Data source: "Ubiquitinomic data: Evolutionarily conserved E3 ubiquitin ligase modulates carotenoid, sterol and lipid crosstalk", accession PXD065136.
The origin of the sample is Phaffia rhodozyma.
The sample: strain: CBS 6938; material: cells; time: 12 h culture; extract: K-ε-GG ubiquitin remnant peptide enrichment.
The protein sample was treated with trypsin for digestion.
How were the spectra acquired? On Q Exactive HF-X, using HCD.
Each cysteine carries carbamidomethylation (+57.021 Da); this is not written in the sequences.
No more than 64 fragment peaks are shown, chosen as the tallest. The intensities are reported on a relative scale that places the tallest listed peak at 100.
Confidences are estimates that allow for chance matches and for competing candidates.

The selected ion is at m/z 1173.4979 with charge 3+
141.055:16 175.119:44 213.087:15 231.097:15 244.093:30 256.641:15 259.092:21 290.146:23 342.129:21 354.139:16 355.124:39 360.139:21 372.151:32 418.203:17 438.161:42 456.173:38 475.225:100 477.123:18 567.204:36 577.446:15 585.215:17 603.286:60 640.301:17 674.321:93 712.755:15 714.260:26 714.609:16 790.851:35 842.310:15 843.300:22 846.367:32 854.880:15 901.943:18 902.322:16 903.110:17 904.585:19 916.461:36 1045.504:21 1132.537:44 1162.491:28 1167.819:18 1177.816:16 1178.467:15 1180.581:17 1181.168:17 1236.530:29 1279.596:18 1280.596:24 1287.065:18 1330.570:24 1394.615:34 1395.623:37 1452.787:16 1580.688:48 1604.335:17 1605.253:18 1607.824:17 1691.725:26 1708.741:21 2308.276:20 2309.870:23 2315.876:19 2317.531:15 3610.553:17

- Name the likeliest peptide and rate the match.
  QDQTEEESTFGNTDEVQGEDFSEK[GG]AQGQDR 99%

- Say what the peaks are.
  475.225,y_4
674.321,y_6
603.286,y_5
1580.688,y_13
175.119,y_1
1132.537,y_9
355.124,b_3-NH3
456.173,b_4-NH3
1395.623,y_11 iso1
916.461,y_7
790.851,y_13²⁺
1394.615,y_11
372.151,b_3
846.367,y_14-NH3²⁺
244.093,b_2
1162.491,y_20²⁺
714.260,b_6-NH3
1691.725,y_14-NH3
1280.596,y_10 iso1
290.146,y_2
843.300,b_7-NH3
259.092,int EE
342.129,int TEE-H2O
360.139,int TEE
1045.504,y_8
1708.741,y_14
1279.596,y_10
1167.819,prec-NH3³⁺
585.215,b_5-NH3
418.203,y_3
640.301,y_10²⁺
354.139,b_3-H2O
213.087,int TE-H2O
842.310,b_7-H2O
231.097,int TE
854.880,y_14²⁺

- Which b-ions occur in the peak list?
  b2 and b3.